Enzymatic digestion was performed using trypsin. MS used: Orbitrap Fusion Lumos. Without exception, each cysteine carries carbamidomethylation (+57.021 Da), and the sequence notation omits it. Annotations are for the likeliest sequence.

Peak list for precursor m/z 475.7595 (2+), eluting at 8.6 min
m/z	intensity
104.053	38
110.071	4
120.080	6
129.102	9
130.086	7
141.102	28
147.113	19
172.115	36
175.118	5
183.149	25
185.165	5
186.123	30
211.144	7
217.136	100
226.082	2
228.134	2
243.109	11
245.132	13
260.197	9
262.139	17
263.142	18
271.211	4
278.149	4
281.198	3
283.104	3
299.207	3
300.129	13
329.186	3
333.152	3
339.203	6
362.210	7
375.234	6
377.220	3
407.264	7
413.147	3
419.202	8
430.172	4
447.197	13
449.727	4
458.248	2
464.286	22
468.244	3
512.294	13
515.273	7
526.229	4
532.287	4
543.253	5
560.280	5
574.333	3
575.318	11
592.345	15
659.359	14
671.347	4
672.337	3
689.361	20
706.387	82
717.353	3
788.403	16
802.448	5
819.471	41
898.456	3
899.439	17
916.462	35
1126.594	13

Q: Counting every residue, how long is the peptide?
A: 8 residues.

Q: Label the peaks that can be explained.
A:
147.113 → y1 +K
260.197 → y2 +L
407.264 → y3 +F
464.286 → y4 +G
592.345 → y5 +Q
706.387 → y6 +N
819.471 → y7 +L
245.132 → b2 +ML
129.102 → y1-H2O
130.086 → y1-NH3
575.318 → y5-NH3
689.361 → y6-NH3
802.448 → y7-NH3
217.136 → a2
228.134 → internal LN
243.109 → internal NQ
300.129 → internal NQG
447.197 → internal NQGF
104.053 → immonium M
120.080 → immonium F

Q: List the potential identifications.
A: {"MLNQGFLK": "near certain"}

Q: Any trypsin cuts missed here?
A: None.

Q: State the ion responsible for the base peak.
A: You are looking at a2 at m/z 217.136, which corresponds to the first 2 residues (ML), charge 1+, minus CO.

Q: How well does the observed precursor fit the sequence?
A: Theoretical m/z 475.7600; mass error -1.1 ppm.